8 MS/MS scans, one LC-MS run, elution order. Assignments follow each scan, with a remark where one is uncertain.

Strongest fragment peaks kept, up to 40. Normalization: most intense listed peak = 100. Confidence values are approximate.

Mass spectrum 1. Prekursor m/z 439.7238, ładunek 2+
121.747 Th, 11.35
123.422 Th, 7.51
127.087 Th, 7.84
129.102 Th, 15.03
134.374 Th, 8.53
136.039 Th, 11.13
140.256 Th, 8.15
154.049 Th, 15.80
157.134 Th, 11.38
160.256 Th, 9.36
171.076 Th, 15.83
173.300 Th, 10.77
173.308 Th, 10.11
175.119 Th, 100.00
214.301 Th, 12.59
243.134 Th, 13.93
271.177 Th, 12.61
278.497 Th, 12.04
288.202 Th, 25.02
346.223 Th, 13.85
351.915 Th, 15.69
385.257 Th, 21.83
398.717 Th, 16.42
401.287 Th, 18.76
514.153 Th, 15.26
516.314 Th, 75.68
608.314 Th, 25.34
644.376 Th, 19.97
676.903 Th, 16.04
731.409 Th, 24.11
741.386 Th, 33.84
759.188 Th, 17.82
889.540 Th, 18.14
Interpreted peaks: 175.12 (y1), 516.31 (y4), 731.41 (y6), 644.38 (y5), 171.08 (b2-CH4SO)
Sequence: M[Oxidation]SQVLER
Est. probability: 80%
Runners-up: none in contention

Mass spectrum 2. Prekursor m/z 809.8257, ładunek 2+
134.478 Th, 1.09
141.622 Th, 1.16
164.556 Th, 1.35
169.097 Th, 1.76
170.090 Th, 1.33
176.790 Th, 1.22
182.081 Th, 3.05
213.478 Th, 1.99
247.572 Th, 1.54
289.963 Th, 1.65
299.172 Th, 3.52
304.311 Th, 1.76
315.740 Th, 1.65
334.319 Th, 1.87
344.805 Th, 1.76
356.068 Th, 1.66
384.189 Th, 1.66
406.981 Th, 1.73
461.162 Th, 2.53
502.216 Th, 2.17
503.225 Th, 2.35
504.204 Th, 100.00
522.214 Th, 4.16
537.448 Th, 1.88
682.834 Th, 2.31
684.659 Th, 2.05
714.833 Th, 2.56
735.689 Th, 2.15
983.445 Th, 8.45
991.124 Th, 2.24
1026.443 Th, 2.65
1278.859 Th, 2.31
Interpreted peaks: nothing assigned
Sequence: no peptide assigned

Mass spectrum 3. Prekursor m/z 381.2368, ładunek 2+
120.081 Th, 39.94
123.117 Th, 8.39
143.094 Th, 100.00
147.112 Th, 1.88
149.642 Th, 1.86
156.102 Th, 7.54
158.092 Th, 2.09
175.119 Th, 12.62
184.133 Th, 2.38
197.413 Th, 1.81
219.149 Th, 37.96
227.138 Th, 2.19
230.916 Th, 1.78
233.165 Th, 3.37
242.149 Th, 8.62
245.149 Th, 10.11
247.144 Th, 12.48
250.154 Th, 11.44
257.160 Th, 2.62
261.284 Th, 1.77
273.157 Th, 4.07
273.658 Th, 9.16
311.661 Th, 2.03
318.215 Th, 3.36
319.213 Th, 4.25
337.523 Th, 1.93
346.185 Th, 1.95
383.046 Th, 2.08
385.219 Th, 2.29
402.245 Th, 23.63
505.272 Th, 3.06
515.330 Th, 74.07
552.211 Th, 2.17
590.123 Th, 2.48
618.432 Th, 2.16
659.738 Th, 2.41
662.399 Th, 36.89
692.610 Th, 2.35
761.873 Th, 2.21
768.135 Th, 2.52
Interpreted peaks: 515.33 (y5), 120.08 (imm. F), 219.15 (a2), 662.40 (y6), 175.12 (y1), 247.14 (b2), 242.15 (int(IGA)), 318.22 (a3), 158.09 (y1-NH3)
Sequence: VFVIGAR
Est. probability: 20%
Runners-up: VFIVGAR (confidence 10%)
The peaks leave doubt about the order of one residue pair.

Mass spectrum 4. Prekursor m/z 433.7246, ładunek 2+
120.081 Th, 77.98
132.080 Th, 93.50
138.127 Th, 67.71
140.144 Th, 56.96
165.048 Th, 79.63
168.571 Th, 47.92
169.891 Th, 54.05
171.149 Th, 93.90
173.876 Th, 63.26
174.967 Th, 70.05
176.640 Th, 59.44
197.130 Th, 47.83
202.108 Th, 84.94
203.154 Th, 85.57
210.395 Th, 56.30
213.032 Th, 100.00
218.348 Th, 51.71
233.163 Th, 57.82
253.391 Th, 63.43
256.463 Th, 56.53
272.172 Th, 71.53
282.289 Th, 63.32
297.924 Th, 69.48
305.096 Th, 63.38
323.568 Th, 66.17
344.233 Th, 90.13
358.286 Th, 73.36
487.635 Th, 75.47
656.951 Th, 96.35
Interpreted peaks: nothing assigned
Sequence: unknown

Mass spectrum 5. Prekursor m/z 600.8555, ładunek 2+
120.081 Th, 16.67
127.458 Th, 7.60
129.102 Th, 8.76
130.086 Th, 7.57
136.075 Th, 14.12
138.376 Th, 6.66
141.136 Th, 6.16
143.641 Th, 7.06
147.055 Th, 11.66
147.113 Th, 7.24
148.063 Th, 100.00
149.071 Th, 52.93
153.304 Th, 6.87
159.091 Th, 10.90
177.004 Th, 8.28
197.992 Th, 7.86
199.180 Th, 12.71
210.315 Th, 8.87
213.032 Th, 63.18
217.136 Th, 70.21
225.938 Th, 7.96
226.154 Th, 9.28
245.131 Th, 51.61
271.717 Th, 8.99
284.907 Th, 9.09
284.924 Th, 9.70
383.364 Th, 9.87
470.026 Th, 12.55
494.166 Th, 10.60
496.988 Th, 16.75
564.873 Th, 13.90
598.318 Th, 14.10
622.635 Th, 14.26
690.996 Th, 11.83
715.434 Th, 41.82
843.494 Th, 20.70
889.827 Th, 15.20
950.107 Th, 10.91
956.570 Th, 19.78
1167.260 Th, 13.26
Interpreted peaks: 217.14 (a2), 245.13 (b2), 715.43 (y7), 843.49 (y8), 956.57 (y9), 129.10 (y1-H2O), 130.09 (y1-NH3), 147.11 (y1)
Sequence: MLIQDGALIVK
Est. probability: 85%
Runners-up: none in contention
Formula: C54H97N13O15S; Organism: Candidatus Thiodictyon; Stretches of unproven order: M1-L2, D5-V10

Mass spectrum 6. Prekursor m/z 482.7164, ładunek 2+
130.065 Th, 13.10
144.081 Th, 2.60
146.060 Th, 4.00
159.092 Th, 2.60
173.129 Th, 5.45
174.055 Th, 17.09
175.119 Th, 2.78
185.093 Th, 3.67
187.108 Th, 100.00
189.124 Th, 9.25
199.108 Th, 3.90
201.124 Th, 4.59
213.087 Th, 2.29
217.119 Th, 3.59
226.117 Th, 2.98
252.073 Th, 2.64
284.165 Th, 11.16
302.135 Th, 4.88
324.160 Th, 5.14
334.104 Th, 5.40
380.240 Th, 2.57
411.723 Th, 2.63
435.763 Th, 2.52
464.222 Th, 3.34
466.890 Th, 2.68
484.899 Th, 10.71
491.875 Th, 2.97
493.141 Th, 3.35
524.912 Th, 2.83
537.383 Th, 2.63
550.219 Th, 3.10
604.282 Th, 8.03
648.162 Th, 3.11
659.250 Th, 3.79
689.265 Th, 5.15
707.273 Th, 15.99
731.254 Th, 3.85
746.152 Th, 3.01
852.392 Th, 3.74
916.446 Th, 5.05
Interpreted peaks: nothing assigned
Sequence: no reliable match

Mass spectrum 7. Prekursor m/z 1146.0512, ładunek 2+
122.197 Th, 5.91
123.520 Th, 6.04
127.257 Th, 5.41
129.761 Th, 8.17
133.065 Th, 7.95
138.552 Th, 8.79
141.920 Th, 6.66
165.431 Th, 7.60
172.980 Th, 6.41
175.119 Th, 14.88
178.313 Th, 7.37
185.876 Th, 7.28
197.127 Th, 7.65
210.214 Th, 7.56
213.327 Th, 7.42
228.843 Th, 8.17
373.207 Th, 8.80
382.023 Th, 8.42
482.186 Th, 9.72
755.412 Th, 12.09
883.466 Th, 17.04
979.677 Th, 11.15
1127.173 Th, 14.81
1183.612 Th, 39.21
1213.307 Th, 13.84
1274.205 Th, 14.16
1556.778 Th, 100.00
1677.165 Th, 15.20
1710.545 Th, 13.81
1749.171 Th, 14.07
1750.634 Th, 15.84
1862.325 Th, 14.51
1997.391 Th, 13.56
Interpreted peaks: 1556.78 (y14), 1183.61 (y11), 883.47 (y7), 175.12 (y1), 373.21 (b4)
Sequence: ATISNM[Oxidation]TPEFGATAGLFYIDR
Est. probability: 85%
Runners-up: none in contention
Formula: C102H155N25O33S; Organism: Candidatus Thiodictyon; Stretches of unproven order: A1-S4, N5-T7, P8-F10, G11-A14, G15-D20

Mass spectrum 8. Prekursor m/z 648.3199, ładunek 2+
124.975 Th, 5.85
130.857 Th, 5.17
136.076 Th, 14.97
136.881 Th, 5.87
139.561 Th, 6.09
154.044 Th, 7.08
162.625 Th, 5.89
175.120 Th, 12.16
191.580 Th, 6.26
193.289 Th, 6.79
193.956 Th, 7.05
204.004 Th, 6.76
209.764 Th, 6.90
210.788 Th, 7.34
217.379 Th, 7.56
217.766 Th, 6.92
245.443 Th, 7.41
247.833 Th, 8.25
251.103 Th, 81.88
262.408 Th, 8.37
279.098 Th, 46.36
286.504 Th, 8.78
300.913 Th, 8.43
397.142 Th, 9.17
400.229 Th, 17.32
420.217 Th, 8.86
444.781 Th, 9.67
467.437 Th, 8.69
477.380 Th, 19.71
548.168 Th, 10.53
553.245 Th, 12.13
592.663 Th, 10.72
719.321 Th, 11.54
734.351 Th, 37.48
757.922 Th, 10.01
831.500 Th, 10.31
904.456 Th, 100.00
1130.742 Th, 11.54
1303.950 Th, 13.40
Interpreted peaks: 904.46 (y8), 251.10 (a2), 279.10 (b2), 734.35 (y6), 136.08 (imm. Y), 175.12 (y1)
Sequence: DYLGIMDELAR
Est. probability: 75%
Runners-up: none in contention

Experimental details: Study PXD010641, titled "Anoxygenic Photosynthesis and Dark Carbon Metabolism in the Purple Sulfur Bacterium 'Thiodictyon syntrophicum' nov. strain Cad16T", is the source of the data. Sample from Candidatus Thiodictyon syntrophicum str. Cad16. Enzymatic digestion was performed using trypsin. Instrument and fragmentation method: Q Exactive, HCD.